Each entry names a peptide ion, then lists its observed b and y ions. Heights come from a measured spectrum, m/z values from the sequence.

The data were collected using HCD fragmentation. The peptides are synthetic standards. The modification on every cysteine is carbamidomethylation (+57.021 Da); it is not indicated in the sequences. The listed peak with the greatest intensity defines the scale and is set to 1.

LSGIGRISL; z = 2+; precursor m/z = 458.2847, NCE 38
802.478=1.00 = y8
715.446=0.78 = y7
545.341=0.52 = y5
201.123=0.15 = b2
658.425=0.11 = y6
784.468=0.08 = b8
584.352=0.08 = b6
219.134=0.06 = y2
258.145=0.05 = b3
132.102=0.04 = y1
488.319=0.02 = y4
697.436=0.02 = b7
332.218=0.01 = y3
329.716=0.01 = y6++

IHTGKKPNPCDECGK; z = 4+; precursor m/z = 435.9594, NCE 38
251.150=1.00 = b2
364.165=0.75 = y3
204.134=0.54 = y2
608.234=0.37 = y5
147.113=0.22 = y1
493.208=0.21 = y4
768.265=0.19 = y6
433.163=0.14 = y7++
352.198=0.12 = b3
438.756=0.10 = b8++
865.318=0.09 = y7
325.191=0.07 = b9+++
1076.414=0.03 = y9
269.161=0.03 = b5++
381.735=0.03 = b7++
876.505=0.03 = b8
665.409=0.02 = b6
624.811=0.02 = b11++
333.208=0.02 = b6++
182.586=0.02 = y3++
409.219=0.02 = b4
487.283=0.01 = b9++

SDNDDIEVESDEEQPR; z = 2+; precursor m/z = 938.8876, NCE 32
1217.528=1.00 = y10
989.417=0.96 = y8
1088.485=0.80 = y9
860.374=0.63 = y7
547.163=0.40 = b5
272.172=0.40 = y2
1330.612=0.27 = y11
658.315=0.27 = y5
400.230=0.20 = y3
432.136=0.17 = b4
529.273=0.14 = y4
1445.639=0.13 = y12
773.342=0.13 = y6
203.066=0.11 = b2
789.290=0.08 = b7
660.247=0.08 = b6
175.119=0.08 = y1
317.109=0.06 = b3
1560.666=0.04 = y13
888.358=0.03 = b8

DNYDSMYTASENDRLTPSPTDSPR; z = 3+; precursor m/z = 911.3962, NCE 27
1003.974=1.00 = y18++
922.443=0.76 = y17++
1170.524=0.54 = y21++
1113.011=0.53 = y20++
230.077=0.49 = b2
871.919=0.35 = y16++
1069.495=0.35 = y19++
856.416=0.30 = y8
836.400=0.29 = y15++
359.204=0.21 = y3
1252.056=0.19 = y22++
792.884=0.10 = y14++
393.140=0.10 = b3
595.199=0.09 = b5
508.167=0.08 = b4
728.363=0.07 = y13++
428.712=0.05 = y8++
957.464=0.05 = y9
672.331=0.04 = y6
613.828=0.04 = y11++
726.240=0.04 = b6
671.341=0.03 = y12++
336.669=0.03 = y6++
175.119=0.02 = y1